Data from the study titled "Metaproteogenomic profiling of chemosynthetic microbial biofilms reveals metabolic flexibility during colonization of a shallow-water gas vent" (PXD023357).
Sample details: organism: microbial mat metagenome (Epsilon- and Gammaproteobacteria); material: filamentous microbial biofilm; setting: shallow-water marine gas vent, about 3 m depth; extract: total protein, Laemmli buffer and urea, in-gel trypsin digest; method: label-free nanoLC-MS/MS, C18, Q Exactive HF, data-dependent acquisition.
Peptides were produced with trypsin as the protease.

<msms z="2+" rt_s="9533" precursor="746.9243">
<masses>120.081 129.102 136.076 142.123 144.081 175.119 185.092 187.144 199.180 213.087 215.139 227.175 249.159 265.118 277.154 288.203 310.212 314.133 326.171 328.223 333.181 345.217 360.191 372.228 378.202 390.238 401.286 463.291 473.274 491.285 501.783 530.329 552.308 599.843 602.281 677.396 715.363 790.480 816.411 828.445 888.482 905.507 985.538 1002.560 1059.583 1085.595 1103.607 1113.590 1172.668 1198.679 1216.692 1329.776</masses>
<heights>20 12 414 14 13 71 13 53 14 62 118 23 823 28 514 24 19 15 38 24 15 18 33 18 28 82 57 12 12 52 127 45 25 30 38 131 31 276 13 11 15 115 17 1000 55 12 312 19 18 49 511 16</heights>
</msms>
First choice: YILTPDIFEILR
Certainty: very high
Mods: none
Chemical formula: C72H113N15O19
Share of listed intensity explained: 95%
Residues the ladder does not order: none
Explained peaks:
Imm-F	120.081
Imm-Y	136.076
y1	175.119
PD-CO internal	185.092
LT-CO internal	187.144
IL-CO internal	199.180
PD internal	213.087
LT internal	215.139
IL internal	227.175
a2	249.159
b2	277.154
y2	288.203
ILT-H2O internal	310.212
TPD internal	314.133
PDI internal	326.171
ILT internal	328.223
b3-H2O	372.228
b3	390.238
y3	401.286
a4	463.291
b4-H2O	473.274
b4	491.285
y8++	501.783
y4	530.329
y9++	552.308
y10-H2O++	599.843
PDIFE internal	602.281
y5	677.396
PDIFEI internal	715.363
y6	790.480
y7-NH3	888.482
y7	905.507
y8-NH3	985.538
y8	1002.560
y9-H2O	1085.595
y9	1103.607
y10-H2O	1198.679
y10	1216.692
y11	1329.776